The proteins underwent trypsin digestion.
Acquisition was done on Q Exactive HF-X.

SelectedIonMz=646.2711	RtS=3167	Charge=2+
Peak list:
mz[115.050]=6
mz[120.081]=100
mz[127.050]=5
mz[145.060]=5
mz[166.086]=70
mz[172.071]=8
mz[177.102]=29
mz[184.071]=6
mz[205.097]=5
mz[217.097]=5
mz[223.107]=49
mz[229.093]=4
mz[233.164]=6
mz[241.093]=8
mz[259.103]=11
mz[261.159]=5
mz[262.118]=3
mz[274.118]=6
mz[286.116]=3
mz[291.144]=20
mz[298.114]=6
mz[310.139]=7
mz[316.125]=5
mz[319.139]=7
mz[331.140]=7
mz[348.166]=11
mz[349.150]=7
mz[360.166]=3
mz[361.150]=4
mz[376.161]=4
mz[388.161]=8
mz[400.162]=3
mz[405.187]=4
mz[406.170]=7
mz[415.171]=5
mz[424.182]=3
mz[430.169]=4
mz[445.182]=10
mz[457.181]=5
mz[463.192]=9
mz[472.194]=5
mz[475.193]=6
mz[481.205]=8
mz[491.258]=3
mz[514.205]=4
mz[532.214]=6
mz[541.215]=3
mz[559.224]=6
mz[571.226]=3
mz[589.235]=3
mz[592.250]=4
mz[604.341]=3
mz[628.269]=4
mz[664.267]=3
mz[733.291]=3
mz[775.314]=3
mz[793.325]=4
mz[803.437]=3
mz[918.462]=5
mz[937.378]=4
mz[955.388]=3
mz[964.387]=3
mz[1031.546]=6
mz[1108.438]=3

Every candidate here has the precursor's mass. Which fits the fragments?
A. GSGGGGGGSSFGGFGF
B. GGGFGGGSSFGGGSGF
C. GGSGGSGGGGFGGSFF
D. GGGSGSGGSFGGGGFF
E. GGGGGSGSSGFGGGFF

B.

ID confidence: 99%
Peak annotations: 115.05 is b(2), 120.08 is F immonium, 127.05 is internal GS-H2O, 145.06 is internal GS, 166.09 is y(1), 172.07 is b(3), 205.10 is y(2)-H2O, 223.11 is y(2), 259.10 is internal GGGS, 262.12 is internal GGF, 291.14 is a(4), 310.14 is y(3), 319.14 is b(4), 348.17 is a(5), 349.15 is y(4)-H2O, 376.16 is b(5), 406.17 is y(5)-H2O, 415.17 is b(6)-H2O, 424.18 is y(5), 463.19 is y(6)-H2O, 472.19 is b(7)-H2O, 481.21 is y(6), 559.22 is b(8)-H2O, 628.27 is y(7), 664.27 is b(9), 793.33 is b(10)-H2O, 955.39 is y(12)-H2O, 964.39 is b(13)-H2O, 1108.44 is b(15)-H2O